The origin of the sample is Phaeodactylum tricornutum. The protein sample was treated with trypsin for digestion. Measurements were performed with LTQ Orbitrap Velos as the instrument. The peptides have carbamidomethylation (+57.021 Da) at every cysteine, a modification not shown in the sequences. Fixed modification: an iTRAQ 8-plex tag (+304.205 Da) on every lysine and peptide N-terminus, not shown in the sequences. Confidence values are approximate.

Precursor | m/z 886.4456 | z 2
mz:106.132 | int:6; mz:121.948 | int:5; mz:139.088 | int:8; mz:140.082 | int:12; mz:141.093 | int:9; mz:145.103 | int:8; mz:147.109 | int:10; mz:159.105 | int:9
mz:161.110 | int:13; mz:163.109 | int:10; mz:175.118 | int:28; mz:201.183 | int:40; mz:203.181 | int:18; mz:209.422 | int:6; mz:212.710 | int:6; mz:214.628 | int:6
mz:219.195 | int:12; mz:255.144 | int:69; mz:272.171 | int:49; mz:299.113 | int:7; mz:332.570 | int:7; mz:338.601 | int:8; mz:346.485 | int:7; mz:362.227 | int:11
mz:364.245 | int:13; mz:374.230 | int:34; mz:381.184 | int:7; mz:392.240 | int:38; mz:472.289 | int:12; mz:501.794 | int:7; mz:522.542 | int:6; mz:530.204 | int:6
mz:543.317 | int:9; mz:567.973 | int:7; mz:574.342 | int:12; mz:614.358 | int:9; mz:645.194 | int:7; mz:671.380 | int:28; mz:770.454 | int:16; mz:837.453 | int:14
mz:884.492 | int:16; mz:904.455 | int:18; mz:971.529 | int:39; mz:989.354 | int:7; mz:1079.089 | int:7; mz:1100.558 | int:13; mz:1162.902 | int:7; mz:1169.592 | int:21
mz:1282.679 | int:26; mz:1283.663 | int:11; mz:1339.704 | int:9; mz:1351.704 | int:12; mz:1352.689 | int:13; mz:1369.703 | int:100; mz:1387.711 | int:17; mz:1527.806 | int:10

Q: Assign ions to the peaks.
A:
y1 +R	175.118
y2 +P	272.171
y4 +SL	472.289
y5 +A	543.317
y6 +A	614.358
y7 +G	671.380
y8 +V	770.454
y9 +N	884.492
y10 +S	971.529
y11 +E	1100.558
b1 +S	392.240
y2-NH3	255.144
y12-H3PO4	1169.592
y13-H3PO4	1282.679
b3-H3PO4	574.342
b6-H3PO4	904.455
a1	364.245
precursor-H3PO4^2	837.453

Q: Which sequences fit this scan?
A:
  SLS[Phospho]ESNVGAASLPR [near certain]

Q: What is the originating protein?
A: RING-type E3 ubiquitin transferase (PTTT1_LOCUS51265, A0A8J9X766), residues 257 to 270.

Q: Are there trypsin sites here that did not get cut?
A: None were missed.